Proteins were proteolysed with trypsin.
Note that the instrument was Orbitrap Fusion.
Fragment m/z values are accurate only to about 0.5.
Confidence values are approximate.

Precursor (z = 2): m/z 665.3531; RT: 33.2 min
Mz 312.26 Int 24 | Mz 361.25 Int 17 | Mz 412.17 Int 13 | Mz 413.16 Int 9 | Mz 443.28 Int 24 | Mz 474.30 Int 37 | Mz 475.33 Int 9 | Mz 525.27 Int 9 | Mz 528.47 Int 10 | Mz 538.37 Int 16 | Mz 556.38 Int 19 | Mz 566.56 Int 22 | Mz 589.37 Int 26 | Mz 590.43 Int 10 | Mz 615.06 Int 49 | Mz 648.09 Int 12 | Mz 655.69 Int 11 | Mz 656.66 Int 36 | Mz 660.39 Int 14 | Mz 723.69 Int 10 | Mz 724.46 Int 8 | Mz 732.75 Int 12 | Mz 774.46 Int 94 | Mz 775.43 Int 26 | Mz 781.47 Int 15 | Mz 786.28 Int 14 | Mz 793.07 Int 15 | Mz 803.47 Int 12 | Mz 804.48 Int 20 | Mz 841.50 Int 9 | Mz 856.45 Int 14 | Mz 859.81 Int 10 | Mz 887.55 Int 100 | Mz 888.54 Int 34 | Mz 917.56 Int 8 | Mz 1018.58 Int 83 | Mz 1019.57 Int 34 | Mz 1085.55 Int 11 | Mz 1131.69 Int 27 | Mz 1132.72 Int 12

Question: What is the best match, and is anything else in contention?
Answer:
  TPIMLNADLWR, confident, 99%

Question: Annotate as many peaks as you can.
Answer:
| m/z | ion |
|---|---|
| 887.55 | y7 |
| 774.46 | y6 |
| 1018.58 | y8 |
| 615.06 | y10++ |
| 474.30 | y3 |
| 656.66 | precursor-H2O++ |
| 888.54 | y7 13C |
| 1019.57 | y8 13C |
| 1131.69 | y9 |
| 775.43 | y6 13C |
| 589.37 | y4 |
| 312.26 | b3 |
| 443.28 | b4 |
| 566.56 | y9++ |
| 556.38 | b5 |
| 361.25 | y2 |
| 538.37 | b5-H2O |
| 856.45 | b8 |
| 660.39 | y5 |
| 1132.72 | y9 13C |
| 590.43 | y4 13C |
| 475.33 | y3 13C |

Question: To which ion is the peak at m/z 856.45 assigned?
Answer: m/z 856.45 represents b8, namely the first 8 residues (TPIMLNAD), charge 1+.

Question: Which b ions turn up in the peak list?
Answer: b3, b4, b5 and b8.

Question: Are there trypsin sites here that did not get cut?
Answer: No.